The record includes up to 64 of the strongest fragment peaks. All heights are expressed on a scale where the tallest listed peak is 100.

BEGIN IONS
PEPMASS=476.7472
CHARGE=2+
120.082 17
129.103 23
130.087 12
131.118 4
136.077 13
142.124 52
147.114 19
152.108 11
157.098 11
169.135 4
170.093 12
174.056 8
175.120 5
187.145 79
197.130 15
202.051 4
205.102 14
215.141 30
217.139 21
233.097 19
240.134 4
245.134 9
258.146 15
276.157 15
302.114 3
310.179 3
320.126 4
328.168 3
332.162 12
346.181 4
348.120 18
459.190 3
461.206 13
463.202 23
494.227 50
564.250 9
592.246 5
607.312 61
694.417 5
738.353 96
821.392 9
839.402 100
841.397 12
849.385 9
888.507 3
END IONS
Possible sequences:
1. ITMIW[Dioxidation]EK 0.90
Molecular formula: C43H69N9O13S
Monoisotopic mass: 951.4736 Da
Explained intensity: 79%
Cleavages seen: 6 of 6
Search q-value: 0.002
Residues whose order the peaks leave open: none
Marked peaks:
y1-H2O+: 129.103
y1-NH3+: 130.087
y1+: 147.114
a2+: 187.145
b2-H2O+: 197.130
internal-TM-CO: 205.102
b2+: 215.141
internal-MI-CO: 217.139
internal-TM: 233.097
internal-MI: 245.134
y2-H2O+: 258.146
y2+: 276.157
internal-W[Dioxidation]E-CO: 320.126
b3-H2O+: 328.168
internal-IW[Dioxidation]: 332.162
b3+: 346.181
internal-W[Dioxidation]E: 348.120
internal-IW[Dioxidation]E: 461.206
internal-MIW[Dioxidation]: 463.202
y3+: 494.227
internal-TMIW[Dioxidation]: 564.250
internal-MIW[Dioxidation]E: 592.246
y4+: 607.312
y5+: 738.353
y6-H2O+: 821.392
y6+: 839.402

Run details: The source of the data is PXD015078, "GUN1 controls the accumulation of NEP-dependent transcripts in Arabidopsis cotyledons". The sample comes from Arabidopsis thaliana. Soluble protein extracts from 6-day-old seedlings grown on plates with or without the plastid translation inhibitor lincomycin were analysed by DDA proteomics to find chloroplast transit peptide fragments. Wild type and gun1 mutants were compared; the runs here are wild type (Col-0) only. Experimental condition: strain: Col-0; genotype: wild type; material: seedlings (cotyledons); treatment: lincomycin; time: 6 days after sowing; extract: soluble protein fraction. Enzymatic digestion was performed using trypsin. Analysis was carried out on Q Exactive.